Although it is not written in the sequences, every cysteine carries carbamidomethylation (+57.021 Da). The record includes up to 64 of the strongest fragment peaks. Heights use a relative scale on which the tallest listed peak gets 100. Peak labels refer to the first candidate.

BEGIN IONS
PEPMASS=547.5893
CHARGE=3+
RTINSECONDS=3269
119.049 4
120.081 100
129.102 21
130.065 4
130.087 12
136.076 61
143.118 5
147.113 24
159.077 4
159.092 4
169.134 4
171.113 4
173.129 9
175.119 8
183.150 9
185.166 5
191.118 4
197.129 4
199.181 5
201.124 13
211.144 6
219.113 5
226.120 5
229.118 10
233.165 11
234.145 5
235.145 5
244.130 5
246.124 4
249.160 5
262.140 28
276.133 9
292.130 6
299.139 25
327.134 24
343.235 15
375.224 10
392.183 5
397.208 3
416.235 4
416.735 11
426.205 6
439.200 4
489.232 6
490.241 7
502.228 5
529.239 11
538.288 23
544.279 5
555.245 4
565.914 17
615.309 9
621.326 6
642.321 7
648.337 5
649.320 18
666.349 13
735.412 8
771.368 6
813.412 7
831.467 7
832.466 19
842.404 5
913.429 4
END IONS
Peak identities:
y1 +K 147.11
y2 +D 262.14
y3 +I 375.22
y4 +Y 538.29
y5 +Q 666.35
y6 +F 813.41
b2 +YY 327.13
b3 +V 426.21
b4 +E 555.25
y1-H2O 129.10
y1-NH3 130.09
y2-H2O 244.13
y5-H2O 648.34
y5-NH3 649.32
a2 299.14
AF-CO internal 191.12
VE-CO internal 201.12
AF internal 219.11
VE internal 229.12
FQ internal 276.13
QY internal 292.13
YVE internal 392.18
FQY internal 439.20
imm F 120.08
imm Y 136.08
Candidate sequences: {"YYVESDAFQYIDK": "near certain, 99%"}
Molecular formula: C77H105N15O25
Calculated mass: 1639.7406 Da
Mass error: +3.3 ppm
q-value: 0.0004

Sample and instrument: The digest was prepared with trypsin. The fragments were produced by HCD.